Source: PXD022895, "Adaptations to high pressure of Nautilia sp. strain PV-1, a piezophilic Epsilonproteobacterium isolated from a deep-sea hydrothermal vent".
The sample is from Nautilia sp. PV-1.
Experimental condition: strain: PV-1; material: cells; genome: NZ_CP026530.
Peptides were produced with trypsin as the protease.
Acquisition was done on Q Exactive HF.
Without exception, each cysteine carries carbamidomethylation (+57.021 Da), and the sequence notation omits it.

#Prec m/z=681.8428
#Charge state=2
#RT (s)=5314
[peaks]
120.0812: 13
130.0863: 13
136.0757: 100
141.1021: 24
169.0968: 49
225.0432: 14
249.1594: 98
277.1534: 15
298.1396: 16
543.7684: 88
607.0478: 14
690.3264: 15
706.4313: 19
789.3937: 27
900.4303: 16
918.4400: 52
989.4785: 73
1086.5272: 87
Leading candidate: YIPAEVADEVEK
Confidence: 90%
Modifications: none
Chemical formula: C61H95N13O22
Share of listed intensity explained: 92%
Bonds covered: 5 of 11
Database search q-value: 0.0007
Residues whose order the peaks leave open: Y1-I2, A7-K12
Explained peaks:
- y1-NH3+, 130.09
- immonium Y, 136.08
- int. PA-CO, 141.10
- int. PA, 169.10
- a2+, 249.16
- b2+, 277.15
- int. PAE, 298.14
- y10++, 543.77
- y6+, 690.33
- y7+, 789.39
- y8-H2O+, 900.43
- y8+, 918.44
- y9+, 989.48
- y10+, 1086.53